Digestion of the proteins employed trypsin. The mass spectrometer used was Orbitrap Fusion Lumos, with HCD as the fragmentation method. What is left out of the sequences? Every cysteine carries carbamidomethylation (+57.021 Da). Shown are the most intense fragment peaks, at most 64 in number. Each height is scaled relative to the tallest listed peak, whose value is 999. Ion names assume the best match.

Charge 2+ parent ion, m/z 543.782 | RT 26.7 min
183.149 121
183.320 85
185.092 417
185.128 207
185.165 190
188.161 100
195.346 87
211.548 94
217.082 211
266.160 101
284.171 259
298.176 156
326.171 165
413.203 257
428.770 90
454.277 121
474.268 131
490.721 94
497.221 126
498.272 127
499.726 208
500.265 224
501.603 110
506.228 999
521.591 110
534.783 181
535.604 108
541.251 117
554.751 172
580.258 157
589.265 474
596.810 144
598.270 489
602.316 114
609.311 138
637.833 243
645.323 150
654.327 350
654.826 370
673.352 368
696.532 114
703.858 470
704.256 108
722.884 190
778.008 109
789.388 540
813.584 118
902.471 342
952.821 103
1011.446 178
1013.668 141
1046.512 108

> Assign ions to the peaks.
y2 +HK (284.171) | y4 +AV (454.277) | y7 +N[Deamidated]GY (789.388) | y8 +L (902.471) | y9++ +P (500.265) | b2 +SP (185.092) | b3 +L (298.176) | b4 +N[Deamidated] (413.203) | y2-H2O (266.160) | PLN[Deamidated] internal (326.171)

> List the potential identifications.
SPLN[Deamidated]GYAVHK
ID confidence: 99%

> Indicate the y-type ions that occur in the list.
y2, y4, y7, y8 and y9.